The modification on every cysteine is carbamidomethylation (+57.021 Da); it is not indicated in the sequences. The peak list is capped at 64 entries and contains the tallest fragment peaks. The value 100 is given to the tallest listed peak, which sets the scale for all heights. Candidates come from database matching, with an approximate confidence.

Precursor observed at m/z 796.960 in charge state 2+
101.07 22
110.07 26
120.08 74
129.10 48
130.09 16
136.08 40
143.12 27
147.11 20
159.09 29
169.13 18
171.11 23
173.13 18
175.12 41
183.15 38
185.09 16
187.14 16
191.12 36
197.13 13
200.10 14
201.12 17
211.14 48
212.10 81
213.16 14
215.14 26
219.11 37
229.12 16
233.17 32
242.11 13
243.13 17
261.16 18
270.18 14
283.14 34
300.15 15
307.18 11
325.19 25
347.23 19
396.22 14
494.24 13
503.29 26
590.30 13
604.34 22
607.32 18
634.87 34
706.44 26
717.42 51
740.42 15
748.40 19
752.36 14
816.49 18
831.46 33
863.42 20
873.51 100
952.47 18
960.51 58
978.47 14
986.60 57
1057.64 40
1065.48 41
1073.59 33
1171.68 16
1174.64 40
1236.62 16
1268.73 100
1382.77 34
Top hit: LPNPNALGVLTTLNR
Confidence: 0.99
Modified residues: none
Matched intensity: 56%
Bonds covered: 12 of 14
From protein: Choline/carnitine acyltransferase domain-containing protein (DPMN_118172, A0A9D4JQV2)
Protein positions: 293-307
Precursor neutral mass: 1591.905 Da
Residues the ladder does not order: T12-N14
Identified fragments: 143.12: internal LG-CO, 171.11: internal LG, 175.12: y1, 183.15: a2, 187.14: internal LT-CO, 197.13: internal LT-H2O, 211.14: b2, 212.10: internal PN, 213.16: internal VL, 215.14: internal LT, 270.18: internal LGV, 283.14: internal PNA, 307.18: b3-H2O, 325.19: b3, 396.22: internal PNAL, 494.24: internal PNPNA, 503.29: y4, 590.30: b6-NH3, 604.34: y5, 607.32: b6, 634.87: y12++, 717.42: y6, 740.42: y14++, 816.49: y7, 873.51: y8, 986.60: y9, 1057.64: y10, 1073.59: b11-NH3, 1171.68: y11, 1174.64: b12-NH3, 1268.73: y12, 1382.77: y13

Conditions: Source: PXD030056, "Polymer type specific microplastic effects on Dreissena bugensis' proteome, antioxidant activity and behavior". Species: Dreissena rostriformis bugensis. Sample details: material: digestive gland. The proteins had been digested by trypsin. Which instrument? Q Exactive HF-X.